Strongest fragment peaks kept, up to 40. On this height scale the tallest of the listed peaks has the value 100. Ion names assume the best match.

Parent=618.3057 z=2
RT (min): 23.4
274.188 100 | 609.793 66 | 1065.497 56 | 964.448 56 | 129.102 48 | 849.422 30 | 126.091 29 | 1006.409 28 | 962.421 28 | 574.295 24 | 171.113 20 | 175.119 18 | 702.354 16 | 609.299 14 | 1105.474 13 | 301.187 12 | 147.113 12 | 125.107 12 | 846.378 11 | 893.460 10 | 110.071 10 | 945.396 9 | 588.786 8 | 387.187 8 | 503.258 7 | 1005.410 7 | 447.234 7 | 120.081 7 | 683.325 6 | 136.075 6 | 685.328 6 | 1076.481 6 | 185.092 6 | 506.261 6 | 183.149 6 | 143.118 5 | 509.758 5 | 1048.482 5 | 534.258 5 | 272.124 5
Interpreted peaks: {"120.081": "immonium F", "143.118": "a1", "171.113": "b1", "175.119": "y1", "274.188": "y2", "387.187": "b3", "503.258": "y4", "506.261": "a4", "534.258": "b4", "574.295": "y5", "609.299": "precursor-H2O(2+)", "609.793": "precursor-NH3(2+)", "685.328": "y6-NH3", "702.354": "y6", "849.422": "y7", "945.396": "b8-NH3", "962.421": "b8", "964.448": "y8", "1065.497": "y9"}
Hits:
1. [Acetyl]-KTDFQANDVR	0.90
Mods: acetylation on the N-terminus
Monoisotopic mass: 1234.5942 Da
Share of listed intensity explained: 65%
Stretches of unproven order: N7-D8

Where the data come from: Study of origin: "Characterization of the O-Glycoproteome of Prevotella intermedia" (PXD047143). Sample: Prevotella intermedia ATCC 25611 = DSM 20706. Experimental condition: strain: ATCC 25611. Protease: trypsin. Which instrument? Orbitrap Fusion Lumos.